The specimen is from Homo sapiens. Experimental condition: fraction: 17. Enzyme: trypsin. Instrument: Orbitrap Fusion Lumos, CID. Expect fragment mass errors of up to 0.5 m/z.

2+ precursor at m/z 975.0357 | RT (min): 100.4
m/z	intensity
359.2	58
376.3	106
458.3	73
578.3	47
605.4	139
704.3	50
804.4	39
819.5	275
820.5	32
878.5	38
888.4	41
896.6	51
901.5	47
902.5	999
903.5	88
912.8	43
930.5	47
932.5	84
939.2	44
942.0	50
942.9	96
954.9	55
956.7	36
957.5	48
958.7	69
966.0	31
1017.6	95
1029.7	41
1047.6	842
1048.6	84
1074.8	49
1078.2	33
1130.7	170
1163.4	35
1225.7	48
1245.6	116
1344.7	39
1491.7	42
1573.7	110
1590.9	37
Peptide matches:
1. [TMT6plex]-EVFVDIDPQVSDK[TMT6plex] (99%)
Elemental formula: C82[13C]8H143N17[15N]2O28
Calculated mass: 1948.0559 Da
Precursor error: +0.5 ppm
Matched intensity: 78%
Precursor neutral mass: 1948.057 Da
Annotation:
376.3,y1
458.3,b2
578.3,y3
605.4,b3
704.3,b4
819.5,b5
820.5,b5 M+1
902.5,y6
903.5,y6 M+1
932.5,b6
966.0,p-H2O^2
1017.6,y7
1047.6,b7
1048.6,b7 M+1
1130.7,y8
1245.6,y9
1344.7,y10
1491.7,y11
1573.7,b12
1590.9,y12